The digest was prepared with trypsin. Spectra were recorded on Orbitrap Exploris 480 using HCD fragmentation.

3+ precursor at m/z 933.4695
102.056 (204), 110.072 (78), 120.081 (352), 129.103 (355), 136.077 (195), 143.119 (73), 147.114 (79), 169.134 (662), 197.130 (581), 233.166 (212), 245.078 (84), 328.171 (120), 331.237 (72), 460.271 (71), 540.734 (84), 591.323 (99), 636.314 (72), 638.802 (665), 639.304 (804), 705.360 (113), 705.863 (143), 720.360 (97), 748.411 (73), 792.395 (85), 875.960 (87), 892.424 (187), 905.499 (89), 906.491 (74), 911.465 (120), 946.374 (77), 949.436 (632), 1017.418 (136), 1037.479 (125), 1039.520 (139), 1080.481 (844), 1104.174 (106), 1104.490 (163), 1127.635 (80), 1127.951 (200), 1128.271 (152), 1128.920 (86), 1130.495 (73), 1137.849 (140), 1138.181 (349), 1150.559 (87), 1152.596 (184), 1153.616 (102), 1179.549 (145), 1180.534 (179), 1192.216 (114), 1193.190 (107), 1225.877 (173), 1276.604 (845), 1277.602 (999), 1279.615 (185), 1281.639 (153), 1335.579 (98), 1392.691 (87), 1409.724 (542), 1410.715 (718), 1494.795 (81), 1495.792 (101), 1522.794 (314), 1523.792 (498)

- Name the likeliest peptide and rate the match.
  FLDEIGVHQIEAGIPVMGGDEMEAIK
Probability: 0.99
Alternative assignments: none

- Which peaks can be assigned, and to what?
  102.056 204 E immonium
110.072 78 H immonium
120.081 352 F immonium
129.103 355 y1-H2O
136.077 195 unassigned
143.119 73 unassigned
147.114 79 y1
169.134 662 int PV-CO
197.130 581 int PV
233.166 212 a2
245.078 84 int DE
328.171 120 int PVM
331.237 72 y3
460.271 71 y4
540.734 84 y10^2+
591.323 99 y5
636.314 72 unassigned
638.802 665 y12^2+
639.304 804 y12^2+ isotope
705.360 113 b13^2+
705.863 143 b13^2+ isotope
720.360 97 y6
748.411 73 unassigned
792.395 85 unassigned
875.960 87 unassigned
892.424 187 y8
905.499 89 unassigned
906.491 74 unassigned
911.465 120 b8
946.374 77 unassigned
949.436 632 y9
1017.418 136 unassigned
1037.479 125 unassigned
1039.520 139 b9
1080.481 844 y10
1104.174 106 unassigned
1104.490 163 unassigned
1127.635 80 unassigned
1127.951 200 unassigned
1128.271 152 unassigned
1128.920 86 unassigned
1130.495 73 unassigned
1137.849 140 unassigned
1138.181 349 unassigned
1150.559 87 unassigned
1152.596 184 b10
1153.616 102 unassigned
1179.549 145 y11
1180.534 179 unassigned
1192.216 114 unassigned
1193.190 107 unassigned
1225.877 173 unassigned
1276.604 845 y12
1277.602 999 y12 isotope
1279.615 185 unassigned
1281.639 153 b11
1335.579 98 unassigned
1392.691 87 b13-NH3
1409.724 542 b13
1410.715 718 unassigned
1494.795 81 a14
1495.792 101 a14 isotope
1522.794 314 b14
1523.792 498 b14 isotope